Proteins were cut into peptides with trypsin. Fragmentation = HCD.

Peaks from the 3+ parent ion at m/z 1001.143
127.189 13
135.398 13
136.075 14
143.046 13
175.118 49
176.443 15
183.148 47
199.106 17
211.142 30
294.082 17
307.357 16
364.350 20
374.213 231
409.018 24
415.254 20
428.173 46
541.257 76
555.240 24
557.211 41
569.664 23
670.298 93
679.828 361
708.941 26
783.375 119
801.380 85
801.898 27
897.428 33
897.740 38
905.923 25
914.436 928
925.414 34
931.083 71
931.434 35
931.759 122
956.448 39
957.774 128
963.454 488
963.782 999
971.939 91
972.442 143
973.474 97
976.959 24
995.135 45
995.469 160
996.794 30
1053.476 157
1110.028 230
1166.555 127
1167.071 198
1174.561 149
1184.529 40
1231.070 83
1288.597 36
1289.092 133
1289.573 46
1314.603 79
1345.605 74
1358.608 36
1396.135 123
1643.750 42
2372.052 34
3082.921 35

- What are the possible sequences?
  IPTNDELLYDPEKDNRDQAWVDAQR (0.99)

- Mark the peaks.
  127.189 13 ?
135.398 13 ?
136.075 14 imm. Y
143.046 13 ?
175.118 49 y1
176.443 15 ?
183.148 47 a2
199.106 17 PT internal
211.142 30 b2
294.082 17 ?
307.357 16 ?
364.350 20 ?
374.213 231 y3
409.018 24 ?
415.254 20 ?
428.173 46 PTND internal
541.257 76 b5
555.240 24 ?
557.211 41 PTNDE internal
569.664 23 ?
670.298 93 b6
679.828 361 y11^2+
708.941 26 ?
783.375 119 b7
801.380 85 y13^2+
801.898 27 ?
897.428 33 ?
897.740 38 ?
905.923 25 y15-NH3^2+
914.436 928 y15^2+
925.414 34 ?
931.083 71 ?
931.434 35 ?
931.759 122 ?
956.448 39 y8-NH3
957.774 128 ?
963.454 488 y16-NH3^2+
963.782 999 ?
971.939 91 y16^2+
972.442 143 y16^2+ iso1
973.474 97 y8
976.959 24 ?
995.135 45 p-H2O^3+
995.469 160 p-NH3^3+
996.794 30 ?
1053.476 157 y17^2+
1110.028 230 y18^2+
1166.555 127 y19^2+
1167.071 198 ?
1174.561 149 b10
1184.529 40 ?
1231.070 83 y20^2+
1288.597 36 y21^2+
1289.092 133 ?
1289.573 46 ?
1314.603 79 b22^2+
1345.605 74 y22^2+
1358.608 36 ?
1396.135 123 y23^2+
1643.750 42 b14
2372.052 34 ?
3082.921 35 ?

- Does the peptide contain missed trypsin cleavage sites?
  2; cleavage was missed after K13 and R16.

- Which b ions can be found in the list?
  b2, b5, b6, b7, b10, b14 and b22.

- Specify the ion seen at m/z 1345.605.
  The peak at m/z 1345.605 is y22^2+: the last 22 residues (NDELLYDPEKDNRDQAWVDAQR), charge 2+.